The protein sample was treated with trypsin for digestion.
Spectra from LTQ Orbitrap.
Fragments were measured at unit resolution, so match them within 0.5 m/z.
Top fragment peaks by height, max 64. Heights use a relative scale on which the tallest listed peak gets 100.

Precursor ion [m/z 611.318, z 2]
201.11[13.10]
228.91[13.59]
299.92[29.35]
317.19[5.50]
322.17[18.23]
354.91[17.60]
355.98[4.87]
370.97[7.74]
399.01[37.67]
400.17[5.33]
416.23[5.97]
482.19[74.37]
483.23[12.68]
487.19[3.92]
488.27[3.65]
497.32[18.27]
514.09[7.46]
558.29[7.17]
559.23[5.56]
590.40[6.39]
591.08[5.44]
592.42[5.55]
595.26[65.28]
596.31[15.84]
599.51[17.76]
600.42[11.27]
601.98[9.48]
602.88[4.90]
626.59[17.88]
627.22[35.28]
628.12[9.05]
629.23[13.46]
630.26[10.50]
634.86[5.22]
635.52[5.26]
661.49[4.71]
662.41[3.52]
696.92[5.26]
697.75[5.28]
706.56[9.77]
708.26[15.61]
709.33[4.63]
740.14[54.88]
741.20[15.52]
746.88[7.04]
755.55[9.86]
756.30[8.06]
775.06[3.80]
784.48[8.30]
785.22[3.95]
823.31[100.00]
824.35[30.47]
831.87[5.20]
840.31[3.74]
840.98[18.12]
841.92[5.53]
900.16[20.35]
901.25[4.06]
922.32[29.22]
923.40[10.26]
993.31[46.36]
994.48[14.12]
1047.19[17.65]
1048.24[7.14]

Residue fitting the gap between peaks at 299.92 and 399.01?
A difference of 99.09 is observed; it matches valine (V), residue mass 99.07.

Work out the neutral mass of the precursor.
1220.621 Da, where the mass equals 2 times (m/z − 1.00728).

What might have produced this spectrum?
DIAVDIIC[Carbamidomethyl]FR 0.99

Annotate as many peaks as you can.
201.11: a2; 228.91: b2; 299.92: b3; 322.17: y2; 354.91: y5++; 370.97: a4; 399.01: b4; 400.17: b4 M+1; 482.19: y3; 483.23: y3 M+1; 497.32: y8++; 514.09: b5; 595.26: y4; 596.31: y4 M+1; 601.98: prec-H2O++; 627.22: b6; 628.12: b6 M+1; 708.26: y5; 709.33: y5 M+1; 740.14: b7; 741.20: b7 M+1; 823.31: y6; 824.35: y6 M+1; 900.16: b8; 901.25: b8 M+1; 922.32: y7; 923.40: y7 M+1; 993.31: y8; 994.48: y8 M+1; 1047.19: b9; 1048.24: b9 M+1

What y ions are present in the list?
y2, y3, y4, y5, y6, y7 and y8.

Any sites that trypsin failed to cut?
None.